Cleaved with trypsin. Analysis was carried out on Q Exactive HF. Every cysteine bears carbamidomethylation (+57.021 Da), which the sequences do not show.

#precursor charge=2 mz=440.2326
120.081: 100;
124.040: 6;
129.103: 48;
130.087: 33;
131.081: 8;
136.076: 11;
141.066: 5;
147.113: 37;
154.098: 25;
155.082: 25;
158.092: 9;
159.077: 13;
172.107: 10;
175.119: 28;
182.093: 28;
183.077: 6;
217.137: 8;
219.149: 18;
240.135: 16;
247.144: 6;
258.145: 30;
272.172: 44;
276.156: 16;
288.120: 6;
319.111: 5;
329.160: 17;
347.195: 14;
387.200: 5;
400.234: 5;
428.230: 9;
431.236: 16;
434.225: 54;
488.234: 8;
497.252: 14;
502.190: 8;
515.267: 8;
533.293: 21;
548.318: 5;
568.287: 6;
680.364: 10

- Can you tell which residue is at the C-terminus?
  Lysine (K)

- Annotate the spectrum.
  y1 +K = 147.11 | y2 +E = 276.16 | y3 +A = 347.20 | y4 +S = 434.23 | y5 +V = 533.29 | y6 +F = 680.36 | y1-18 = 129.10 | y1-17 = 130.09 | y2-18 = 258.15 | b2-18 = 182.09 | b2-17 = 183.08 | b3-18 = 329.16 | b4-18 = 428.23 | b5-18 = 515.27 | a2 = 172.11 | int SA-28 = 131.08 | int SA-18 = 141.07 | int SA = 159.08 | int FV-28 = 219.15 | int FV = 247.14 | int SAE = 288.12 | F immonium = 120.08

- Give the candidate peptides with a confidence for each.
  #1 QAFVSAEK: 0.99

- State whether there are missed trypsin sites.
  Missed sites: 0.

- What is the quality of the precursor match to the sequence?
  Calculated m/z: 440.2322; error: +1.0 ppm.

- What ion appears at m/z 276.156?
  Ion y2 is the peak at m/z 276.156: the last 2 residues (EK), charge 1+.